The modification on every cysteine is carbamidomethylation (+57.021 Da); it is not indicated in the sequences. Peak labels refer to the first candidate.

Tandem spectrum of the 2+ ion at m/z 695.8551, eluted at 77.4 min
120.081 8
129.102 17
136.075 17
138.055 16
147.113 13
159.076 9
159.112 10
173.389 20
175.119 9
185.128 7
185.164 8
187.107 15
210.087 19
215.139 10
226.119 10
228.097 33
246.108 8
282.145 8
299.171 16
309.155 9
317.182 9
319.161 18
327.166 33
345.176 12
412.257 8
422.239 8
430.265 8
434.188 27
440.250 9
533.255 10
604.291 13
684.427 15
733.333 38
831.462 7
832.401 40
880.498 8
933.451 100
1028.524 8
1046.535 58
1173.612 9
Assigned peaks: {"147.113": "y1 +K", "319.161": "y3 +GD", "434.188": "y4 +D", "533.255": "y5 +V", "604.291": "y6 +A", "733.333": "y7 +E", "832.401": "y8 +V", "933.451": "y9 +T", "1046.535": "y10 +L", "159.076": "b2 +GT", "246.108": "b3 +S", "345.176": "b4 +V", "129.102": "y1-H2O", "1028.524": "y10-H2O", "228.097": "b3-H2O", "327.166": "b4-H2O", "440.250": "b5-H2O", "317.182": "a4", "159.112": "internal SV-CO", "187.107": "internal SV", "215.139": "internal LT"}
Peptide matches:
- GTSVLTVEAVDGDK - 99%
Modifications: none; Chemical formula: C58H99N15O24; Monoisotopic mass: 1389.6987 Da; Precursor mass error: -2.2 ppm; Matched intensity: 70%; Bonds covered: 11 of 13

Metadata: Conditions of this sample: organism: human gut microbiota; material: fecal microbes (stool). Protein digestion was performed with trypsin. These are HCD spectra acquired on Orbitrap Fusion.